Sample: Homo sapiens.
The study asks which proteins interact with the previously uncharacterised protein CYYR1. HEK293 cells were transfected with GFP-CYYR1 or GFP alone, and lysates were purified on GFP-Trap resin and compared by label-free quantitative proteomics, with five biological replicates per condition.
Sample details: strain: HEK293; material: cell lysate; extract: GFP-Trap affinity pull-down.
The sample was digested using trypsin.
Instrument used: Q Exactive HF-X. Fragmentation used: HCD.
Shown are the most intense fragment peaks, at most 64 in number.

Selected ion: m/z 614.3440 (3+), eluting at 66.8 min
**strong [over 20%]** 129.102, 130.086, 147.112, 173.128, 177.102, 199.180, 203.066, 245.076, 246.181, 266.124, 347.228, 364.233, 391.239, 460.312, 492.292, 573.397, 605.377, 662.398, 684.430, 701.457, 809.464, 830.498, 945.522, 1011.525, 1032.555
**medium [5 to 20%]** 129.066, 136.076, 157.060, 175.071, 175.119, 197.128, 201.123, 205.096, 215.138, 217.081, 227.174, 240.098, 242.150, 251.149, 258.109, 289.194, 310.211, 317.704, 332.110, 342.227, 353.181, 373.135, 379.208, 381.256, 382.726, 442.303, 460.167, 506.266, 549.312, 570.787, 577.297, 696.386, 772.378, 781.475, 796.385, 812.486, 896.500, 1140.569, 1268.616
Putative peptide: LLHQLGFSDEQILTVK (prob. 99%)
Mods: none
Calculated monoisotopic mass: 1840.0094 Da
Intensity explained: 86%
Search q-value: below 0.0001
Source protein: Ubiquitin carboxyl-terminal hydrolase 24 (USP24, Q9UPU5)
Protein's organism: Homo sapiens
Interpreted peaks: 147.112 -> y1, 246.181 -> y2, 347.228 -> y3, 460.312 -> y4, 573.397 -> y5, 701.457 -> y6, 830.498 -> y7, 945.522 -> y8, 1032.555 -> y9, 227.174 -> b2, 364.233 -> b3, 492.292 -> b4, 605.377 -> b5, 662.398 -> b6, 809.464 -> b7, 896.500 -> b8, 1011.525 -> b9, 506.266 -> b9 2+, 1140.569 -> b10, 570.787 -> b10 2+, 1268.616 -> b11, 129.102 -> y1-H2O, 130.086 -> y1-NH3, 442.303 -> y4-H2O, 684.430 -> y6-NH3, 342.227 -> y6-H2O 2+, 812.486 -> y7-H2O, 199.180 -> a2, 781.475 -> a7, 173.128 -> TV-CO internal, 175.071 -> SD-CO internal, 177.102 -> GF-CO internal, 197.128 -> LT-H2O internal, 201.123 -> TV internal, 203.066 -> SD internal, 205.096 -> GF internal, 215.138 -> LT internal, 217.081 -> DE-CO internal, 240.098 -> EQ-H2O internal, 242.150 -> QL internal, 245.076 -> DE internal, 251.149 -> LH internal, 258.109 -> EQ internal, 266.124 -> HQ internal, 332.110 -> SDE internal, 373.135 -> DEQ internal, 379.208 -> LHQ internal, 460.167 -> SDEQ internal